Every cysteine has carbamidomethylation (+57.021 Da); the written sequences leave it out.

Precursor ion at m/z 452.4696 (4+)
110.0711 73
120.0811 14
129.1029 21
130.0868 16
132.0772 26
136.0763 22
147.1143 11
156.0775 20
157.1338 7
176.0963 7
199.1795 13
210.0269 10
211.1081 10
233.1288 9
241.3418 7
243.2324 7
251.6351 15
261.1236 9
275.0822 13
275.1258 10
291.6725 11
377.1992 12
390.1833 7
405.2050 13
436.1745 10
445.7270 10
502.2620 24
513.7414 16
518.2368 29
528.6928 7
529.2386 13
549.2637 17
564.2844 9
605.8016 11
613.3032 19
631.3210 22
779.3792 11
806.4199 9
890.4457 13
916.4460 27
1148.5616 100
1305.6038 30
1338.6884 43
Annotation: y1 147.1143; y4 405.2050; y5 502.2620; y5^2+ 251.6351; b4 529.2386; b6 779.3792; b7 916.4460; b10 1305.6038; y1-H2O 129.1029; y1-NH3 130.0868; y6-H2O 613.3032; Imm-H 110.0711; Imm-Y 136.0763
Top candidate: HYDLLHHPYEPSGNK (prob. 0.90)
Modifications: none | Calculated mass: 1805.8485 Da | Explained intensity: 38% | Cleavages seen: 6 of 14 | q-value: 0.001 | Protein: Cell division cycle 5-like protein (CDC5L, Q99459) | Position in protein: 584-598 | Observed mass: 1805.849 Da | Cleavage: one end was not made by the enzyme

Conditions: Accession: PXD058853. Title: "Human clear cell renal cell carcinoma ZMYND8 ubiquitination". Source organism: Homo sapiens. Experimental condition: strain: HEK293T; material: cell lysate immunoprecipitate; genotype: overexpression of tagged ZMYND8, ubiquitin and SPOP. The proteins underwent trypsin digestion. The peptides were measured on LTQ Orbitrap Elite. Where isotope peaks gave a fragment's charge, it was converted to its singly charged m/z.